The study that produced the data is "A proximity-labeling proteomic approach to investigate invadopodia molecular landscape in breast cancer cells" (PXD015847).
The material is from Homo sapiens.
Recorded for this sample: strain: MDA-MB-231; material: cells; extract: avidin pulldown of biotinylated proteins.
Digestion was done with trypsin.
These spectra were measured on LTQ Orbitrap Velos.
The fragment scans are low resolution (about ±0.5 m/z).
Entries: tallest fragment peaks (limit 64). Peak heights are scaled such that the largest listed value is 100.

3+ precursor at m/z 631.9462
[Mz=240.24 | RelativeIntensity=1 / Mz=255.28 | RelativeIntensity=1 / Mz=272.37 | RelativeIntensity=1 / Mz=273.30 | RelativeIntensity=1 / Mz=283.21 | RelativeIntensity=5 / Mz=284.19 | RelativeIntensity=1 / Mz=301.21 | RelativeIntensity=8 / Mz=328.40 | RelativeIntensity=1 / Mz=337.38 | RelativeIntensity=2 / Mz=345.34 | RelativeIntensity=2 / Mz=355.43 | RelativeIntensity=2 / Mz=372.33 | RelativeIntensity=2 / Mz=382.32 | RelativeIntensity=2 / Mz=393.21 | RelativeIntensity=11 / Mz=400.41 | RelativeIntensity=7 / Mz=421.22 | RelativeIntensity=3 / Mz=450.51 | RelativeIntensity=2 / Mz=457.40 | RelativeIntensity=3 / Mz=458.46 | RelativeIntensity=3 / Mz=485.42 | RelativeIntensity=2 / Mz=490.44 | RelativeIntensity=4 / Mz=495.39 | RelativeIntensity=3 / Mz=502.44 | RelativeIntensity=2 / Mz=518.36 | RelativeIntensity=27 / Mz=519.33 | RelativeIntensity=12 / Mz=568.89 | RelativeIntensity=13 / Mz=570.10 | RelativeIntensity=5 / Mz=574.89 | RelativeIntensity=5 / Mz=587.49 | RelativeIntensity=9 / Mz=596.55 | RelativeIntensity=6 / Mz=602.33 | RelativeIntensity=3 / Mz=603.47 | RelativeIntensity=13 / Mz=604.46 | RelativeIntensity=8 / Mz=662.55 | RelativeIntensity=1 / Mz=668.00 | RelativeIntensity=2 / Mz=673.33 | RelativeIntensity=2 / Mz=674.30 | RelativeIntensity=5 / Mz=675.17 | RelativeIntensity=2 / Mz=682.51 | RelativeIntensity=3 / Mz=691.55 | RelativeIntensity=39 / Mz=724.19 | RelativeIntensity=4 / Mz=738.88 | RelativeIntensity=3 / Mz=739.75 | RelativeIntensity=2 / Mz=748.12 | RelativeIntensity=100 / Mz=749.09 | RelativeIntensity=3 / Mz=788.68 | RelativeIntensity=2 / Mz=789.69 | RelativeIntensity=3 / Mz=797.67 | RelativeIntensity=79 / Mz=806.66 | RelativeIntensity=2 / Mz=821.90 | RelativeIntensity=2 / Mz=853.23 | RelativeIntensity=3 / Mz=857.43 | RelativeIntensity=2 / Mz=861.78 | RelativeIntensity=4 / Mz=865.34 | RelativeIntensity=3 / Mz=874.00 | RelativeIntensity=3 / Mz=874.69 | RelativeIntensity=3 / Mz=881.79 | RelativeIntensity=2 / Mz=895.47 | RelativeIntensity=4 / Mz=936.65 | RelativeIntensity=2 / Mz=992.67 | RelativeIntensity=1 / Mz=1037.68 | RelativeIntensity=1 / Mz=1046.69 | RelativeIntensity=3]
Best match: DGQVINETSQHH[+57.0215]DDLE [15%]; alternatively DGQVINETSQHHDDLE[+57.0215] [15%]; alternatively DGQVINETSQH[+57.0215]HDDLE [15%]; alternatively DGQVINETSQHHD[+57.0215]DLE [15%]
Observed mass: 1892.817 Da
Ion assignments, assuming the first: 691.55 (y11 2+) | 748.12 (y12 2+) | 797.67 (y13 2+) | 301.21 (b3) | 857.43 (b8) | 874.00 (b15 2+) | 568.89 (y14-H2O 3+)